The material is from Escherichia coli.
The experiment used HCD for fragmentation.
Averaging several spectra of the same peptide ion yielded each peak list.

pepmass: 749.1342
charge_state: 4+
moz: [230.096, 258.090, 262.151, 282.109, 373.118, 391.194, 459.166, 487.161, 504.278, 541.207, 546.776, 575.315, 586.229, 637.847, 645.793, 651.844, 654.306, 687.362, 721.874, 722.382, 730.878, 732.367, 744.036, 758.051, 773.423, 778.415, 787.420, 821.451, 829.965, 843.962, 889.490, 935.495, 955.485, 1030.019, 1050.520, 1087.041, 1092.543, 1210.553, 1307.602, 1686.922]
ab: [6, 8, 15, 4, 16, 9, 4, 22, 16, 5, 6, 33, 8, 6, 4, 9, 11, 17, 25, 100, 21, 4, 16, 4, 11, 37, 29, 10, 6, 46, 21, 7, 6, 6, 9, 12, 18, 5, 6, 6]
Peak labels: y2+ +SR = 262.151, y3+ +E = 391.194, y4+ +I = 504.278, y5+ +A = 575.315, y6+ +F = 722.382, y7+ +V = 821.451, y8+ +N = 935.495, y9+ +D = 1050.520, y10+ +C(cam) = 1210.553, y11+ +P = 1307.602, y11++ = 654.306, b9+ = 955.485, b10+ +H = 1092.543, b10++ = 546.776, b12++ +PL = 651.844, b13++ +A = 687.362, b14++ +S = 730.878, b15++ +L = 787.420, b16+ +L = 1686.922, b16++ = 843.962, b19++ +PC(cam)D = 1030.019, b20++ +N = 1087.041, b21+++ +V = 758.051, y11-NH3++ = 645.793, b14-H2O++ = 721.874, b15-H2O++ = 778.415, internal-PC(cam)-CO = 230.096, internal-PC(cam) = 258.090, internal-PC(cam)D = 373.118, internal-PC(cam)DN = 487.161, internal-PC(cam)DNV = 586.229
Hits:
- VGVEAVREDHPLASLLPC(cam)DNVFAIESR (prob. 99%)
Modified residues: carbamidomethylation on C18; Theoretical neutral mass: 2992.5077 Da; Matched intensity: 87%; From protein: Bifunctional aspartokinase/homoserine dehydrogenase 2 (metL, P00562); Residues: 750-776; Organism: Escherichia coli; Order not fixed by the main ion series: V1-D9, P11-L12, S26-R27